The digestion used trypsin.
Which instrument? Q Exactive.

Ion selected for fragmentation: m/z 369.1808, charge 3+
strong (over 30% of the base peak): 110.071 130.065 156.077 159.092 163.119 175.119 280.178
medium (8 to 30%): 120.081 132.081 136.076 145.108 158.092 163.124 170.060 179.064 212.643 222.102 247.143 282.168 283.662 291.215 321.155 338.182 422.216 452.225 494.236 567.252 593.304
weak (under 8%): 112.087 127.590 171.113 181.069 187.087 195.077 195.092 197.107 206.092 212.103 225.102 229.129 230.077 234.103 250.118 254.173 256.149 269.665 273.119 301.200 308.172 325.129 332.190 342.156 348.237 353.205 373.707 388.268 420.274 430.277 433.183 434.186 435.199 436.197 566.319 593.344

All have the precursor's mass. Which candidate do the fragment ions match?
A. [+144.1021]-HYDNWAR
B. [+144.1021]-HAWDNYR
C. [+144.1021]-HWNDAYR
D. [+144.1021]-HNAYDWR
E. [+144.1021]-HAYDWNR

B. b and y ions matched in the spectrum: 2 for A, 6 for B, 3 for C, 2 for D and 3 for E.

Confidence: near certain, 99%
Assignments:
immonium W	159.092
immonium H	110.071
y1+	175.119
intact tag	145.108
immonium Y	136.076
y3+	452.225
y1-NH3+	158.092
y2+	338.182
y4+	567.252
b1+	282.168
y2-NH3+	321.155
immonium R-NH3	112.087
y3-NH3+	435.199
int(DN)	230.077
b2+	353.205
a1+	254.173